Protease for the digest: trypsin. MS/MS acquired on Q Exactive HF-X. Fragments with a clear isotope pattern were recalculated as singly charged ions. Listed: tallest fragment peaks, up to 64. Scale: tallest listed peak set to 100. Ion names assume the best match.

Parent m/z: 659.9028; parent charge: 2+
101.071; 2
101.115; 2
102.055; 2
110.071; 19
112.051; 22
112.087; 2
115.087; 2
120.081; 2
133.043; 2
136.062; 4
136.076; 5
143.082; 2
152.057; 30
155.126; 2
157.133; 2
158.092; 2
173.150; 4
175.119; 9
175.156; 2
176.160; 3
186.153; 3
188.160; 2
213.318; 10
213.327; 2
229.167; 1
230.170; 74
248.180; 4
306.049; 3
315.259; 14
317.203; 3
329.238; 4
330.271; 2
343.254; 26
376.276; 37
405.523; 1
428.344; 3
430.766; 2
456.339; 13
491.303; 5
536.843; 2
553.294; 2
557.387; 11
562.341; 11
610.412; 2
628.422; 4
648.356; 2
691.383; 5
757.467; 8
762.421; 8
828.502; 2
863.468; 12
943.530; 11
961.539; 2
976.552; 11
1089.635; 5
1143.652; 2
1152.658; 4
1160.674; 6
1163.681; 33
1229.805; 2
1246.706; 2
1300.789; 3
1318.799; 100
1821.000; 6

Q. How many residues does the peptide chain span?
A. Peptide length = 8 residues.

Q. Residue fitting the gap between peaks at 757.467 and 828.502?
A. Here the gap is 71.035, a match for alanine (A) with its residue mass of 71.037.

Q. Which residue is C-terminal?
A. K, lysine.

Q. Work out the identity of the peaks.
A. 102.06 immonium E | 230.17 intact tag | 315.26 a1 | 343.25 b1 | 376.28 y1 | 428.34 a2 | 456.34 b2 | 491.30 y2 | 557.39 b3 | 562.34 y3 | 610.41 b4-18 | 628.42 b4 | 691.38 y4 | 757.47 b5 | 762.42 y5 | 828.50 b6 | 863.47 y6 | 943.53 b7 | 976.55 y7 | 1318.80 precursor

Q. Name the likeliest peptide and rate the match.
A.
1. [TMT6plex]-LLTAEADK[TMT6plex] (very strong)

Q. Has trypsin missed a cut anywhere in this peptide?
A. None present.

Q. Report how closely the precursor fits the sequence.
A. The calculated m/z comes out at 659.9028, for an error of +0.1 ppm.

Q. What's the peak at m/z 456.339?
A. Ion: b2. m/z: 456.339. Corresponds to the first 2 residues (LL), charge 1+.